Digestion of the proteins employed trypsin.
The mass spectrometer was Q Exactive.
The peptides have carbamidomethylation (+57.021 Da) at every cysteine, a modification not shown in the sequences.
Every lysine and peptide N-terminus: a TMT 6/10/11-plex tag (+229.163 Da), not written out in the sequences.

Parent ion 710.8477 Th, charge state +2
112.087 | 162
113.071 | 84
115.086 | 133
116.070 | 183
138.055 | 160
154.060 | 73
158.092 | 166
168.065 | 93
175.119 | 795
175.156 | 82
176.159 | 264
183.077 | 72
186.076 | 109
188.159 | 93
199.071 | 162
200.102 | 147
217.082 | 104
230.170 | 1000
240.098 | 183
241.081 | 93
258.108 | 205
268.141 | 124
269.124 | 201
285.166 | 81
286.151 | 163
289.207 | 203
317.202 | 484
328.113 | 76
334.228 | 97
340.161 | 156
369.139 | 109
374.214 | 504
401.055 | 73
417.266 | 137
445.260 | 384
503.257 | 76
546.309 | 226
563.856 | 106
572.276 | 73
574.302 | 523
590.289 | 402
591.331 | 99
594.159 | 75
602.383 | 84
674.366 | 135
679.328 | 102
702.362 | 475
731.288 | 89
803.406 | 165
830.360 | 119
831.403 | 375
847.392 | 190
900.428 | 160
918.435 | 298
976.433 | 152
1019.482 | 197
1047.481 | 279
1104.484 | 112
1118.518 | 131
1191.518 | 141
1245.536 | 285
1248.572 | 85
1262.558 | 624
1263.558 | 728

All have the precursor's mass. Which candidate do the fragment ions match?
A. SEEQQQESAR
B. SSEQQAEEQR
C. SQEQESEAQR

Pick C, SQEQESEAQR. Matched fragment ions of the b and y series: 5 for A, 4 for B and 15 for C.

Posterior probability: 99%
Annotated peaks: 175.119 y1 +R; 374.214 y3 +AQ; 503.257 y4 +E; 590.289 y5 +S; 847.392 y7 +QE; 976.433 y8 +E; 1104.484 y9 +Q; 317.202 b1 +S; 445.260 b2 +Q; 574.302 b3 +E; 702.362 b4 +Q; 831.403 b5 +E; 918.435 b6 +S; 1047.481 b7 +E; 1118.518 b8 +A; 158.092 y1-NH3; 285.166 y2-H2O; 286.151 y2-NH3; 572.276 y5-H2O; 830.360 y7-NH3; 900.428 b6-H2O; 289.207 a1; 417.266 a2; 546.309 a3; 674.366 a4; 803.406 a5; 1019.482 a7; 199.071 ES-H2O internal; 200.102 AQ internal; 217.082 ES internal; 240.098 QE-H2O internal; 258.108 QE internal; 112.087 R-NH3 immonium; 230.170 whole tag